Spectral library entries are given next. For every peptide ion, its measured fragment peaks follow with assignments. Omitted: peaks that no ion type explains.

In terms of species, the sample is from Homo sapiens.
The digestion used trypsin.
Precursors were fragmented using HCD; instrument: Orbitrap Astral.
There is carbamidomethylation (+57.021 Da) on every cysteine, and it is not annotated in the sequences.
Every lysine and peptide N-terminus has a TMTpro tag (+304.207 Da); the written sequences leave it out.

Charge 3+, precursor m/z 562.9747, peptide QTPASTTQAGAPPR
(169.0962,0.18) internal PA
(175.1191,0.51) y1
(200.1020,0.09) internal QA
(226.1176,0.12) internal GAP
(230.1133,0.10) internal TQ
(255.1439,0.17) y2-NH3
(256.1289,0.09) internal PAS
(272.1712,0.53) y2
(305.2127,0.09) intact tag
(352.1967,0.43) y3-NH3
(369.2252,0.75) y3
(433.2721,0.64) b1
(497.2817,1.00) y5
(516.3087,0.18) b2-H2O
(534.3207,0.94) b2
(551.2952,0.11) y6-NH3
(568.3198,0.62) y6
(674.4193,0.12) a4
(679.3553,0.15) y7-NH3
(696.3769,0.39) y7
(702.4079,0.61) b4
(771.4292,0.13) b5-H2O
(789.4411,0.28) b5
(872.4780,0.25) b6-H2O
(890.4954,0.14) b6
(898.4683,0.11) y9
Assignment confidence: firm, 99%

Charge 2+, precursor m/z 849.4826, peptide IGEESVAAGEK
(305.2128,0.15) intact tag
(403.1470,0.08) internal GEES
(418.2961,0.36) b1
(451.3187,1.00) y1
(637.3808,0.07) y3
(708.4222,0.09) y4
(779.4546,0.15) y5
(820.4385,0.14) b5
(919.5032,0.08) b6
(990.5517,0.07) b7
(1061.5815,0.18) b8
(1247.6526,0.16) b10
Assignment confidence: firm, 99%

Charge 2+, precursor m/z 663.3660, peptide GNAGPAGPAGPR
(112.0865,0.33) imm R-NH3
(175.1183,0.62) y1
(226.1176,0.29) internal AGP
(255.1450,0.40) y2-NH3
(272.1712,0.20) y2
(283.1394,0.15) internal GPAG
(305.2141,0.27) intact tag
(312.1664,0.50) y3-NH3
(329.1942,0.16) y3
(362.2357,0.47) b1
(448.2828,0.23) a2
(451.2297,0.18) internal PAGPAG
(476.2807,0.37) b2
(480.2556,0.22) y5-NH3
(497.2820,0.54) y5
(519.3219,0.27) a3
(537.2781,0.41) y6-NH3
(547.3144,0.50) b3
(554.3052,0.47) y6
(604.3387,0.80) b4
(654.3522,0.41) precursor-H2O²⁺
(654.8505,0.46) precursor-NH3²⁺
(705.3690,0.36) y8-NH3
(722.3938,0.39) y8
(744.4279,0.25) a6
(762.3932,0.45) y9-NH3
(772.4262,0.44) b6
(779.4171,0.92) y9
(829.4460,1.00) b7
(850.4513,0.54) y10
(947.4694,0.16) y11-NH3
(964.4926,0.50) y11
Assignment confidence: firm, 99%

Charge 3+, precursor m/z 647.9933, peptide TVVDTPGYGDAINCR
(112.0875,0.16) imm R-NH3
(136.0758,1.00) imm Y
(155.0812,0.64) internal PG
(175.1195,0.17) y1
(244.0926,0.16) internal GDA
(275.0791,0.17) internal NC
(318.1245,0.22) y2-NH3
(335.1476,0.25) y2
(406.2594,0.24) b1
(504.2198,0.15) y9-H2O²⁺
(505.3308,0.79) b2
(561.7519,0.22) y10²⁺
(604.3984,0.28) b3
(633.3127,0.67) y5
(641.9870,0.27) precursor-H2O³⁺
(719.4224,0.91) b4
(748.3443,0.19) y6
(788.3381,0.19) y7-NH3
(805.3613,0.94) y7
(820.4730,0.59) b5
(968.4180,0.67) y8
(974.5442,0.20) b7
(1025.4470,0.85) y9
(1122.5059,0.47) y10
Assignment confidence: firm, 99%